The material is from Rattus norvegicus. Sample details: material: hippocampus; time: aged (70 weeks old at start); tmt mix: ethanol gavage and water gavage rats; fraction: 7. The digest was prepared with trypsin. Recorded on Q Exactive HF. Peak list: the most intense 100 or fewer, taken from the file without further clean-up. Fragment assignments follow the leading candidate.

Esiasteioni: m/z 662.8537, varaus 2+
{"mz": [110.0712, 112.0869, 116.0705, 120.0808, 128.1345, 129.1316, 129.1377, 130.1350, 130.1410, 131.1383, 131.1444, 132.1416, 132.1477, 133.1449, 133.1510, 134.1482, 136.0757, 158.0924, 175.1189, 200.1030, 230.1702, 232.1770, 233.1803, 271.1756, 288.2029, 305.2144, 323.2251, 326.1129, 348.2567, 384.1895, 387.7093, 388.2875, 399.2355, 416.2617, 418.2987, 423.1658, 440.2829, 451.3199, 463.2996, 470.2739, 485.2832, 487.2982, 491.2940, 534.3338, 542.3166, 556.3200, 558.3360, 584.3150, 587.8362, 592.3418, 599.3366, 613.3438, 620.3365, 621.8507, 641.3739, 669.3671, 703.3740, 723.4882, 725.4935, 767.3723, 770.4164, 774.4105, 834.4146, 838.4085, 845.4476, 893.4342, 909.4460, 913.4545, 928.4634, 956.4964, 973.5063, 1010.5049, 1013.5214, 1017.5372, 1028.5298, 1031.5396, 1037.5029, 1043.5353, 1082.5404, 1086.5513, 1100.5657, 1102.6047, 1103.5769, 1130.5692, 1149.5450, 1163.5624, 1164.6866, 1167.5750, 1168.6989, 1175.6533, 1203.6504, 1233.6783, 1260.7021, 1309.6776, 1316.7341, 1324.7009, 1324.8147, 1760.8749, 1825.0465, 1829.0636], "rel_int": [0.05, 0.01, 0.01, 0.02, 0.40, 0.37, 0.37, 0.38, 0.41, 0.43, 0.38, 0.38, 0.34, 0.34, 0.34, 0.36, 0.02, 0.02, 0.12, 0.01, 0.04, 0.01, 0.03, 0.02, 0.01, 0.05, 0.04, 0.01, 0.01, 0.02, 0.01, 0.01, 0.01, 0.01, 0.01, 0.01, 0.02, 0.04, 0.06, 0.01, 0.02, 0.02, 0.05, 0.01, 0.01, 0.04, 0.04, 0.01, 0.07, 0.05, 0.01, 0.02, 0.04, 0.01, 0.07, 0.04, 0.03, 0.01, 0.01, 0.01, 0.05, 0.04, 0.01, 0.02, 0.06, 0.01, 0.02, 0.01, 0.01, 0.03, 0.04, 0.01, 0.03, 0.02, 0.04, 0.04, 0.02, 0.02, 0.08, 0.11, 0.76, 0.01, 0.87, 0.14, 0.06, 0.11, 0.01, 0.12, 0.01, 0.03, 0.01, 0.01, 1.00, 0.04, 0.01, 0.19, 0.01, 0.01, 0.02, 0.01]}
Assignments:
- y1 +R, 175.1189
- y2 +L, 288.2029
- y3 +Q, 416.2617
- y4 +A, 487.2982
- y5 +A, 558.3360
- y7 +EM[Oxidation], 834.4146
- b1 +[TMTpro]-W, 491.2940
- b2 +E, 620.3365
- b3 +M[Oxidation], 767.3723
- b4 +A, 838.4085
- b5 +A, 909.4460
- b6 +Q, 1037.5029
- y1-NH3, 158.0924
- y2-NH3, 271.1756
- y3-NH3, 399.2355
- y4-NH3, 470.2739
- y6-CH4SO, 641.3739
- y7-CH4SO, 770.4164
- b3-CH4SO, 703.3740
- b4-CH4SO, 774.4105
- b5-CH4SO, 845.4476
- b6-CH4SO, 973.5063
- a1, 463.2996
- a2, 592.3418
- parent, 1324.7009
- imm(R-NH3), 112.0869
- cleaved tag, 305.2144
- tag reporter, 128.1345
- tag reporter, 129.1316
- tag reporter, 129.1377
- tag reporter, 130.1350
- tag reporter, 130.1410
- tag reporter, 131.1383
- tag reporter, 131.1444
- tag reporter, 132.1416
- tag reporter, 132.1477
- tag reporter, 133.1449
- tag reporter, 133.1510
- tag reporter, 134.1482
Hits:
  [TMTpro]-WEM[Oxidation]AAQLR | 90%
Elemental formula: C52[13C]7H94N14[15N]2O16S; Calculated monoisotopic mass: 1323.6930 Da; Precursor error: -0.1 ppm; Share of listed intensity explained: 57%; Bonds covered: 7 of 7; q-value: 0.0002; Source protein: Neurofilament heavy polypeptide (Nefh, P16884); Taxon: Rattus norvegicus; Residues the ladder does not order: none